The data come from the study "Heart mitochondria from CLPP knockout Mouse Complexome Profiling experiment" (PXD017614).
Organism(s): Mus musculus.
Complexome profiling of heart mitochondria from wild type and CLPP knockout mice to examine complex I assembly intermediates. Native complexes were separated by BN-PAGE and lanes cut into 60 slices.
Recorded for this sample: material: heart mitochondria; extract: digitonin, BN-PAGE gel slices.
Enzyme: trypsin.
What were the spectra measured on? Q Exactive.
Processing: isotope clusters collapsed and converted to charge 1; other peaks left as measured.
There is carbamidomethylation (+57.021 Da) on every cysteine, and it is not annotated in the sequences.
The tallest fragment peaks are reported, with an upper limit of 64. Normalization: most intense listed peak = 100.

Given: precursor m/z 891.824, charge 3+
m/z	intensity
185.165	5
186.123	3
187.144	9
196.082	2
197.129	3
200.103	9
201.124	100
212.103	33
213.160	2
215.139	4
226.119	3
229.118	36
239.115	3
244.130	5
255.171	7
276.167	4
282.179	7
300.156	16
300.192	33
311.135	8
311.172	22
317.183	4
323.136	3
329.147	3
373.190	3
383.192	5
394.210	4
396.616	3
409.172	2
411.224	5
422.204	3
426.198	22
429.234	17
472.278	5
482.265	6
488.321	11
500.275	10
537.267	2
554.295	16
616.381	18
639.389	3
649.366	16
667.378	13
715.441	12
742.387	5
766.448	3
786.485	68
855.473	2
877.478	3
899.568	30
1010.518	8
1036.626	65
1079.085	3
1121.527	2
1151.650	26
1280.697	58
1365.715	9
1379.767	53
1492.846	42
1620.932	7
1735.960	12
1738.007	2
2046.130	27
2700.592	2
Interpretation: SLVEAQPNVDKLVEDHLAVQSLIR (confidence 0.99)
Modified residues: none | Formula: C117H197N33O38 | Monoisotopic mass: 2672.4497 Da | Matched intensity: 87% | Backbone bonds with an ion: 17 of 23 | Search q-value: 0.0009 | Source protein: 2-oxoglutarate dehydrogenase complex component E1 (Ogdh, Q60597) | Protein's organism: Mus musculus | Neutral mass: 2672.450 Da | Cleavage: one end was not made by the enzyme | Residues the ladder does not order: S1-L2, P7-V9, S21-R24
Ions assigned:
185.165	5	int(LV-CO)
186.123	3	?
187.144	9	?
196.082	2	?
197.129	3	?
200.103	9	int(AQ)
201.124	100	b2
212.103	33	int(PN)
213.160	2	int(LV)
215.139	4	?
226.119	3	int(QP)
229.118	36	int(VE)
239.115	3	?
244.130	5	int(DK)
255.171	7	?
276.167	4	?
282.179	7	b3-H2O
300.156	16	int(VEA)
300.192	33	b3
311.135	8	int(EAQ-H2O)
311.172	22	int(PNV)
317.183	4	?
323.136	3	?
329.147	3	int(EAQ)
373.190	3	?
383.192	5	?
394.210	4	?
396.616	3	?
409.172	2	?
411.224	5	b4-H2O
422.204	3	?
426.198	22	int(EAQP)
429.234	17	b4
472.278	5	a5
482.265	6	b5-H2O
488.321	11	y4
500.275	10	b5
537.267	2	?
554.295	16	int(PNVDK)
616.381	18	y5
639.389	3	?
649.366	16	?
667.378	13	int(PNVDKL)
715.441	12	y6
742.387	5	?
766.448	3	?
786.485	68	y7
855.473	2	?
877.478	3	?
899.568	30	y8
1010.518	8	?
1036.626	65	y9
1079.085	3	y19-NH3 2+
1121.527	2	?
1151.650	26	y10
1280.697	58	y11
1365.715	9	?
1379.767	53	y12
1492.846	42	y13
1620.932	7	y14
1735.960	12	y15
1738.007	2	?
2046.130	27	y18
2700.592	2	?